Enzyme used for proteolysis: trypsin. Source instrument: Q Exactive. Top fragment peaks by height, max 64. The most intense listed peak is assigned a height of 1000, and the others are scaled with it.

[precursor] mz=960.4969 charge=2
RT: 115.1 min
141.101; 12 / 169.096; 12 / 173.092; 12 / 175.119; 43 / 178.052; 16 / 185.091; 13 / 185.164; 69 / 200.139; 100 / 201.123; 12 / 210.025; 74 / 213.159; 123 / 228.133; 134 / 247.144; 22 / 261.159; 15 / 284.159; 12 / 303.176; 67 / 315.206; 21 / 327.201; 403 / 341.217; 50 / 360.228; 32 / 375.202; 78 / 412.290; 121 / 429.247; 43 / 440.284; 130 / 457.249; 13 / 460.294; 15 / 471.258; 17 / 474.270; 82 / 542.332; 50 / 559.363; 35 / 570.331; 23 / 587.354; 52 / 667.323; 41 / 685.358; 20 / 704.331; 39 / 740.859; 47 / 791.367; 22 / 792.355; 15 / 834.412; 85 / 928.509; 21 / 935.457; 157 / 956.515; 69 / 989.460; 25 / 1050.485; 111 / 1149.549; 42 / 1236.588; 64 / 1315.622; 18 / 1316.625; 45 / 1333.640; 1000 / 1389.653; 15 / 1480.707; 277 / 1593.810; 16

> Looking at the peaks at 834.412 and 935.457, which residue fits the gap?
That is a gap of 101.045, so it matches threonine (T) (residue mass 101.048).

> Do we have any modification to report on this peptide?
No reportable modification.

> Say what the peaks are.
175.119 y1 +R | 834.412 y8 | 935.457 y9 +T | 1050.485 y10 +D | 1149.549 y11 +V | 1236.588 y12 +S | 1333.640 y13 +P | 667.323 y13 2+ | 1480.707 y14 +F | 740.859 y14 2+ | 213.159 b2 +VL | 327.201 b3 +N | 440.284 b4 +I | 587.354 b5 +F | 1315.622 y13-H2O | 1316.625 y13-NH3 | 570.331 b5-NH3 | 185.164 a2 | 412.290 a4 | 559.363 a5 | 173.092 AT internal | 185.091 PS internal | 200.139 LN-CO internal | 228.133 LN internal | 261.159 IF internal | 284.159 PSV internal | 341.217 LNI internal | 375.202 NIF internal

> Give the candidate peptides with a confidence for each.
  VLNIFPSVDTPTCATSVR: 0.99

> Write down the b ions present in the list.
b2, b3, b4 and b5.

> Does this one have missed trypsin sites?
No.